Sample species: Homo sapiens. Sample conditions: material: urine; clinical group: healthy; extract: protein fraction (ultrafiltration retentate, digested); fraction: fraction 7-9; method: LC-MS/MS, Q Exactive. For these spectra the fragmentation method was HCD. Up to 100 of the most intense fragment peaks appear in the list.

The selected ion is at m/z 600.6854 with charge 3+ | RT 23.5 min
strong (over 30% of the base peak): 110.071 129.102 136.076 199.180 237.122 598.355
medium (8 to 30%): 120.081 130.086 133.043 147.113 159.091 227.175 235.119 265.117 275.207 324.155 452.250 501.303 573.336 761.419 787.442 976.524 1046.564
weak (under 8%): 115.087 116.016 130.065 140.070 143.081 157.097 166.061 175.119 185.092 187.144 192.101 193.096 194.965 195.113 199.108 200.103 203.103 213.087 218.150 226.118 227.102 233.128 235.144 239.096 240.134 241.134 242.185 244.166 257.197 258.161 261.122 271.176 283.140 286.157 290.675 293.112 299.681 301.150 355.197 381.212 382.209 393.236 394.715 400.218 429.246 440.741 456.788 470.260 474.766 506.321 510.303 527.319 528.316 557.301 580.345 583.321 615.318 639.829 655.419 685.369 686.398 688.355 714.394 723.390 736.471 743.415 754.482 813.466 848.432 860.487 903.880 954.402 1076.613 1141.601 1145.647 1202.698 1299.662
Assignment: LIKGDKVWVYPPEKK, probability 0.99
Formula: C87H138N20O21
Theoretical neutral mass: 1799.0345 Da
Error: -0.1 ppm
Matched intensity: 63%
From protein: Hemopexin (HPX, P02790)
Protein positions: 110-124
Residues the ladder does not order: G4-D5, P12-E13
Peak annotations: 129.10: y1-H2O | 130.09: y1-NH3 | 136.08: imm(Y) | 147.11: y1 | 159.09: imm(W) | 195.11: internal PP | 199.11: internal PE-CO | 199.18: a2 | 227.10: internal PE | 227.18: b2 | 233.13: internal YP-CO | 242.19: internal IK | 257.20: y2-H2O | 258.16: internal VW-CO | 261.12: internal YP | 275.21: y2 | 286.16: internal VW | 290.68: y5-H2O^2+ | 299.68: y5^2+ | 301.15: internal KGD | 324.16: internal PPE | 355.20: internal PEK | 381.21: y6^2+ | 400.22: internal GDKV | 429.25: internal KGDK | 452.25: internal PPEK | 501.30: y4 | 527.32: b5 | 580.35: y5-H2O | 598.36: y5 | 655.42: b6 | 714.39: y12-H2O^2+ | 723.39: y12^2+ | 736.47: b7-H2O | 743.42: y6-H2O | 754.48: b7 | 761.42: y6 | 787.44: y13^2+ | 860.49: y7 | 1046.56: y8 | 1202.70: b10